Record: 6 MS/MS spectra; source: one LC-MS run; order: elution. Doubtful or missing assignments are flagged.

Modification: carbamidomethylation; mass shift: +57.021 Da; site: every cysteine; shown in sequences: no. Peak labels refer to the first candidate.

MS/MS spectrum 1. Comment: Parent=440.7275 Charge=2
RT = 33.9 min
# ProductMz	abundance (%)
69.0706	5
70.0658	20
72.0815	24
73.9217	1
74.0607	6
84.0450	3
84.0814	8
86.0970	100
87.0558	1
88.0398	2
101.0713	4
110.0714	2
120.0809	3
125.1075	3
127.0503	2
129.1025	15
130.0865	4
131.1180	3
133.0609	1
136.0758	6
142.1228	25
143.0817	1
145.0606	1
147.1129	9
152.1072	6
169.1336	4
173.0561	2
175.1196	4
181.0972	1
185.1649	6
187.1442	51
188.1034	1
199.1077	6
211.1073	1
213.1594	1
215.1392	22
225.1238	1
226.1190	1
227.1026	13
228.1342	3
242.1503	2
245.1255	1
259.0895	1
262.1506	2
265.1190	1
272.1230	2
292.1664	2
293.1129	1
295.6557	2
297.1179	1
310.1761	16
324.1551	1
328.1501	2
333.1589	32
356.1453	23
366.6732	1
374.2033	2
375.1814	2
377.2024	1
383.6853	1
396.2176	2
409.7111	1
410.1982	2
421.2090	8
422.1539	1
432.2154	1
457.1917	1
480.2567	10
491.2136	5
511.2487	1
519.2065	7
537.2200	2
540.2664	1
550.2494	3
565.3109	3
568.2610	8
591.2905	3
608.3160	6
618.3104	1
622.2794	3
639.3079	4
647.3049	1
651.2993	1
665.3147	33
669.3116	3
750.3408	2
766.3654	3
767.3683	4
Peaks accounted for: 147.1129 [y1] | 310.1761 [y2] | 568.2610 [y4] | 665.3147 [y5] | 333.1589 [y5++] | 766.3654 [y6] | 383.6853 [y6++] | 215.1392 [b2] | 129.1025 [y1-H2O] | 130.0865 [y1-NH3] | 292.1664 [y2-H2O] | 421.2090 [y3-H2O] | 550.2494 [y4-H2O] | 647.3049 [y5-H2O] | 324.1551 [y5-H2O++] | 187.1442 [a2] | 181.0972 [TP-H2O internal] | 199.1077 [TP internal] | 227.1026 [PE internal] | 265.1190 [EY-CO internal] | 293.1129 [EY internal] | 328.1501 [TPE internal] | 356.1453 [PEE internal] | 422.1539 [EEY internal] | 457.1917 [TPEE internal] | 519.2065 [PEEY internal] | 70.0658 [imm P] | 74.0607 [imm T] | 84.0450 [imm E-H2O] | 84.0814 [imm K-NH3] | 86.0970 [imm L/I] | 136.0758 [imm Y] | 767.3683 [y6 13C]
Top hit: ITPEEYK via the M+1 peak [good]
Molecular formula: C40H62N8O14
Protein match: Phosphohexomutase (PBR_1766, D8DYE5)
Species: Segatella baroniae

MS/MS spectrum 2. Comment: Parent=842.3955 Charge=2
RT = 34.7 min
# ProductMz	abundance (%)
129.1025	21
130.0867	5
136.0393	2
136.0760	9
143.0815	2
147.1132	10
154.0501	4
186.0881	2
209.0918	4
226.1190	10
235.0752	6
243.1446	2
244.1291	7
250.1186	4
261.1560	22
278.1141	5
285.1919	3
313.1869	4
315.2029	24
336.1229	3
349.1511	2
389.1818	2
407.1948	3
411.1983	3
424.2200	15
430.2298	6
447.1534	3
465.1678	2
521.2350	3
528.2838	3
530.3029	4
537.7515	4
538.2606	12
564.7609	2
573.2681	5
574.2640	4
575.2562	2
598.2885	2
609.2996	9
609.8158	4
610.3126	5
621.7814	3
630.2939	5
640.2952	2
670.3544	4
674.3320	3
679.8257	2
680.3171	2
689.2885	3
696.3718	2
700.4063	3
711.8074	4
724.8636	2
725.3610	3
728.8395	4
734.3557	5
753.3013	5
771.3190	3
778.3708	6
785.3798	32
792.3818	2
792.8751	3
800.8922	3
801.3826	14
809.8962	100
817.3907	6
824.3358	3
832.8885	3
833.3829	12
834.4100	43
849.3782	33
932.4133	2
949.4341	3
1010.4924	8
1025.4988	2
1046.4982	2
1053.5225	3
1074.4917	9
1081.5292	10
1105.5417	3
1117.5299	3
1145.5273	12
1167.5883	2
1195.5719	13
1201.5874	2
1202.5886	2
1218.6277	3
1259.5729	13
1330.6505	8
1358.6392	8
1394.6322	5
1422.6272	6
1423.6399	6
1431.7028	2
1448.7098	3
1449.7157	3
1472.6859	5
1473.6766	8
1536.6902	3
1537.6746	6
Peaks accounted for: 147.1132 [y1] | 261.1560 [y2] | 424.2200 [y3] | 538.2606 [y4] | 609.2996 [y5] | 834.4100 [y7] | 949.4341 [y8] | 1105.5417 [y9] | 1218.6277 [y10] | 609.8158 [y10++] | 674.3320 [y11++] | 1448.7098 [y12] | 724.8636 [y12++] | 235.0752 [b2] | 336.1229 [b3] | 465.1678 [b4] | 734.3557 [b6] | 849.3782 [b7] | 1074.4917 [b9] | 537.7515 [b9++] | 1145.5273 [b10] | 573.2681 [b10++] | 1259.5729 [b11] | 630.2939 [b11++] | 1422.6272 [b12] | 1536.6902 [b13] | 129.1025 [y1-H2O] | 130.0867 [y1-NH3] | 243.1446 [y2-H2O] | 244.1291 [y2-NH3] | 407.1948 [y3-NH3] | 521.2350 [y4-NH3] | 817.3907 [y7-NH3] | 932.4133 [y8-NH3] | 1201.5874 [y10-NH3] | 1330.6505 [y11-NH3] | 1431.7028 [y12-NH3] | 447.1534 [b4-H2O] | 670.3544 [b6-CH4SO] | 785.3798 [b7-CH4SO] | 1010.4924 [b9-CH4SO] | 1081.5292 [b10-CH4SO] | 564.7609 [b10-NH3++] | 1195.5719 [b11-CH4SO] | 621.7814 [b11-NH3++] | 1358.6392 [b12-CH4SO] | 1472.6859 [b13-CH4SO] | 1046.4982 [a9] | 1117.5299 [a10] | 1394.6322 [a12] | 809.8962 [precursor-CH4SO++] | 832.8885 [precursor-H2O++] | 833.3829 [precursor-NH3++] | 186.0881 [AN internal] | 226.1190 [PQ internal] | 250.1186 [NY-CO internal] | 278.1141 [NY internal] | 349.1511 [ANY internal] | 411.1983 [PQAN internal] | 574.2640 [PQANY internal] | 136.0760 [imm Y] | 610.3126 [y10++ 13C] | 725.3610 [y12++ 13C] | 1202.5886 [y10-NH3 13C] | 1423.6399 [b12 13C] | 1449.7157 [y12 13C] | 1473.6766 [b13-CH4SO 13C]
Top hit: SM[+15.9949]TELRDPQANYNK via the M+1 peak [firm]
Molecular formula: C69H111N21O26S
Protein match: Endopeptidase PepO (pepO, D8DYM9)
Species: Segatella baroniae

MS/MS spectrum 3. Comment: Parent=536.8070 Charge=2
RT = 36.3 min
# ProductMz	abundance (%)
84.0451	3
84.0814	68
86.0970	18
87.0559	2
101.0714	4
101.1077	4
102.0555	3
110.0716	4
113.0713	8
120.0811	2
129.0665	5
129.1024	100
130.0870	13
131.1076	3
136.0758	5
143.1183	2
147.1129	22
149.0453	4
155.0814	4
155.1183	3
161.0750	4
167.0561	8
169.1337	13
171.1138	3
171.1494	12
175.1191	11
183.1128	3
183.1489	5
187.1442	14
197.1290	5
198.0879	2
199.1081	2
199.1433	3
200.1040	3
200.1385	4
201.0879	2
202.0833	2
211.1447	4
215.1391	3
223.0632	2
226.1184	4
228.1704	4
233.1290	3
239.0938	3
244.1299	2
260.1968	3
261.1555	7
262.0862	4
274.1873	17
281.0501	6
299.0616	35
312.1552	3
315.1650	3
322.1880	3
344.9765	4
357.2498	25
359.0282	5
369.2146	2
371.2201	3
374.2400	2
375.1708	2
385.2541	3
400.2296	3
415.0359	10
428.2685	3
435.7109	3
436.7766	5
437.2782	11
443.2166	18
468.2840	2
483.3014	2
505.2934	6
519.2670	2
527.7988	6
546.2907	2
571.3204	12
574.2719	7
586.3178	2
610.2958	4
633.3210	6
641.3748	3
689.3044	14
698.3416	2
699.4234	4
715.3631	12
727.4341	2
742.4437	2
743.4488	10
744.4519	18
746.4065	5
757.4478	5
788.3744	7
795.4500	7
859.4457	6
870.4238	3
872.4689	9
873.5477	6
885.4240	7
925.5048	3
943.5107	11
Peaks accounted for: 147.1129 [y1] | 260.1968 [y2] | 357.2498 [y3] | 757.4478 [y7] | 872.4689 [y8] | 943.5107 [y9] | 200.1385 [b2] | 315.1650 [b3] | 586.3178 [b6] | 715.3631 [b7] | 925.5048 [b9] | 129.1024 [y1-H2O] | 130.0870 [y1-NH3] | 468.2840 [y4-H2O] | 183.1128 [b2-NH3] | 698.3416 [b7-NH3] | 101.1077 [a1] | 527.7988 [precursor-NH3++] | 84.0451 [imm E-H2O] | 84.0814 [imm K-NH3] | 86.0970 [imm L/I] | 102.0555 [imm E]
Top hit: KADGTLEPLK via the M+1 peak [firm]
Molecular formula: C47H82N12O16
Protein match: Alanine--tRNA ligase (alaS, D8DT48)
Species: Segatella baroniae

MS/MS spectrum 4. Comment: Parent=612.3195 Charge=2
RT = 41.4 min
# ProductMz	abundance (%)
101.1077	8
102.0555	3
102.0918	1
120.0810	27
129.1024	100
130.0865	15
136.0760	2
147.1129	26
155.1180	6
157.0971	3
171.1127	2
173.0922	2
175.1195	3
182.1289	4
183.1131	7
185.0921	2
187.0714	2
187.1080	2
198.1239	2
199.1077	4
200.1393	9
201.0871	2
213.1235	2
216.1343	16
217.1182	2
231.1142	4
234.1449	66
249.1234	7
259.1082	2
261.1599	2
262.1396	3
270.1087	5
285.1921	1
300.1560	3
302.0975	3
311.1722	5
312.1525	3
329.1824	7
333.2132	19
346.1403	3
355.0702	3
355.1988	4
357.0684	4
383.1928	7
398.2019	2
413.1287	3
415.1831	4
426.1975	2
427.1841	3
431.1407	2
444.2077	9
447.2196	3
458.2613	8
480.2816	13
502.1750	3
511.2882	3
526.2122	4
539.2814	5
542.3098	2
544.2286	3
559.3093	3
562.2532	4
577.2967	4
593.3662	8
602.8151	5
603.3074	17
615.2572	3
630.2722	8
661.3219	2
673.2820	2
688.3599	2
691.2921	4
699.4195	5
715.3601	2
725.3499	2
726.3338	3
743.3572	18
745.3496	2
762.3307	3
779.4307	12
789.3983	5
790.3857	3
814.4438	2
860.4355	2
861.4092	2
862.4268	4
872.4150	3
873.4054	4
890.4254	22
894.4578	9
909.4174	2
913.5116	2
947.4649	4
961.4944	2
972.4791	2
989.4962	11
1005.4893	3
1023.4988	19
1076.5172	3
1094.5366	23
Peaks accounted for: 147.1129 [y1] | 234.1449 [y2] | 333.2132 [y3] | 480.2816 [y4] | 593.3662 [y5] | 779.4307 [y7] | 894.4578 [y8] | 1023.4988 [y9] | 1094.5366 [y10] | 200.1393 [b2] | 329.1824 [b3] | 444.2077 [b4] | 630.2722 [b6] | 743.3572 [b7] | 890.4254 [b8] | 989.4962 [b9] | 1076.5172 [b10] | 129.1024 [y1-H2O] | 130.0865 [y1-NH3] | 216.1343 [y2-H2O] | 217.1182 [y2-NH3] | 1005.4893 [y9-H2O] | 182.1289 [b2-H2O] | 183.1131 [b2-NH3] | 311.1722 [b3-H2O] | 312.1525 [b3-NH3] | 426.1975 [b4-H2O] | 427.1841 [b4-NH3] | 725.3499 [b7-H2O] | 726.3338 [b7-NH3] | 872.4150 [b8-H2O] | 873.4054 [b8-NH3] | 101.1077 [a1] | 715.3601 [a7] | 862.4268 [a8] | 961.4944 [a9] | 602.8151 [precursor-H2O++] | 603.3074 [precursor-NH3++] | 173.0922 [AE-CO internal] | 187.0714 [GE internal] | 187.1080 [VS internal] | 201.0871 [AE internal] | 261.1599 [LF internal] | 300.1560 [GEL internal] | 302.0975 [EDG internal] | 415.1831 [DGEL internal] | 431.1407 [EDGE internal] | 102.0555 [imm E] | 120.0810 [imm F]
Top hit: KAEDGELFVSK via the M+1 peak [firm]
Molecular formula: C54H87N13O19
Protein match: Large ribosomal subunit protein uL22 (rplV, D8E056)
Species: Segatella baroniae

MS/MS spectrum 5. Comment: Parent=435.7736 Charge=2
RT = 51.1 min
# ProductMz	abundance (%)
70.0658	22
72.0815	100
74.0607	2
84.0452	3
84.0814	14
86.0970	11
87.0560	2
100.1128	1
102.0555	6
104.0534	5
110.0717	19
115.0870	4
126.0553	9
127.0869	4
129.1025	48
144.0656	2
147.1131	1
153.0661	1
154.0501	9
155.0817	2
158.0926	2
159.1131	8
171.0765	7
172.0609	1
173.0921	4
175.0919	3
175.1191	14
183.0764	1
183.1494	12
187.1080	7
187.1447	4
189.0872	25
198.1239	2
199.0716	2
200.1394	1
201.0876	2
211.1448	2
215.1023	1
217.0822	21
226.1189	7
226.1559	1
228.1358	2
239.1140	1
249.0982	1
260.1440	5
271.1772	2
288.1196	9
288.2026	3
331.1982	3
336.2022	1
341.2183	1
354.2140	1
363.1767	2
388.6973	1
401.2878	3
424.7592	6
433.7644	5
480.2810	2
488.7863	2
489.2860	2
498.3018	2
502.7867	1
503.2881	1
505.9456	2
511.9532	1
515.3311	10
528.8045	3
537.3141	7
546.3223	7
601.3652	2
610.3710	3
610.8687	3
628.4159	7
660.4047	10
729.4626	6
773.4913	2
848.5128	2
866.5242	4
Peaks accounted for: 175.1191 [y1] | 288.2026 [y2] | 660.4047 [y6] | 773.4913 [y7] | 211.1448 [b2] | 158.0926 [y1-NH3] | 271.1772 [y2-NH3] | 183.1494 [a2] | 70.0658 [imm P] | 74.0607 [imm T] | 86.0970 [imm L/I]
Top hit: PISTIALR [speculative]

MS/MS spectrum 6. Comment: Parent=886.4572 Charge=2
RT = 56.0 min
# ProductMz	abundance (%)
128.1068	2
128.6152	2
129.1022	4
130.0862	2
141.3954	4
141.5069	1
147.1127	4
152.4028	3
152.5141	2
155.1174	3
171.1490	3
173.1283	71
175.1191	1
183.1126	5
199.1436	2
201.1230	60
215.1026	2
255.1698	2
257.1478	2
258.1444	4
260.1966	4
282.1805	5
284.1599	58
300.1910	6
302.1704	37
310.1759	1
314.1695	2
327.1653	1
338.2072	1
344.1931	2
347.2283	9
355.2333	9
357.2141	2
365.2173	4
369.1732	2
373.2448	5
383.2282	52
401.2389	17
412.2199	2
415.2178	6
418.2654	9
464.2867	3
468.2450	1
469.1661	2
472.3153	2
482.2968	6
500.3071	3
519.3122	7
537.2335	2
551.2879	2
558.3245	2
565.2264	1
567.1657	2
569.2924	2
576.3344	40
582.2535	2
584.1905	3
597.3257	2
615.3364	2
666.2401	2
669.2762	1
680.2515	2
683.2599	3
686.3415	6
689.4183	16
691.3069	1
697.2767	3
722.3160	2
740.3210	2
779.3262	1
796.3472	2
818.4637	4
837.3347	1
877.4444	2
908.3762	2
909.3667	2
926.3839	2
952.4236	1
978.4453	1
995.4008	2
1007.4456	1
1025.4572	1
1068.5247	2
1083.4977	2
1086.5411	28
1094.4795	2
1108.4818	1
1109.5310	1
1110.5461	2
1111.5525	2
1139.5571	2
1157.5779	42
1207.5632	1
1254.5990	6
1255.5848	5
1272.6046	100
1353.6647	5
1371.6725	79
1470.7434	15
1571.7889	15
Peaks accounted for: 147.1127 [y1] | 260.1966 [y2] | 347.2283 [y3] | 418.2654 [y4] | 519.3122 [y5] | 576.3344 [y6] | 689.4183 [y7] | 818.4637 [y8] | 1086.5411 [y11] | 1157.5779 [y12] | 1272.6046 [y13] | 1371.6725 [y14] | 686.3415 [y14++] | 1470.7434 [y15] | 1571.7889 [y16] | 201.1230 [b2] | 302.1704 [b3] | 401.2389 [b4] | 500.3071 [b5] | 615.3364 [b6] | 1083.4977 [b11] | 129.1022 [y1-H2O] | 130.0862 [y1-NH3] | 558.3245 [y6-H2O] | 1068.5247 [y11-H2O] | 1139.5571 [y12-H2O] | 1254.5990 [y13-H2O] | 1255.5848 [y13-NH3] | 1353.6647 [y14-H2O] | 183.1126 [b2-H2O] | 284.1599 [b3-H2O] | 383.2282 [b4-H2O] | 482.2968 [b5-H2O] | 597.3257 [b6-H2O] | 173.1283 [a2] | 373.2448 [a4] | 472.3153 [a5] | 877.4444 [precursor-H2O++] | 171.1490 [VV-CO internal] | 199.1436 [VV internal] | 215.1026 [VD internal] | 282.1805 [VTV-H2O internal] | 300.1910 [VTV internal] | 314.1695 [VVD internal] | 415.2178 [TVVD internal]
Top hit: TVTVVDAN[-17.0265]GNEIGTASIK [speculative]; alternatively TVTVVDANGN[-17.0265]EIGTASIK [speculative]
The peaks do not settle the modification site.

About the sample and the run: Sample: Segatella baroniae B14. Sample conditions: strain: B14; material: cells; medium: M2-B. Digestion enzyme: trypsin. Run on Q Exactive HF, fragmented with HCD.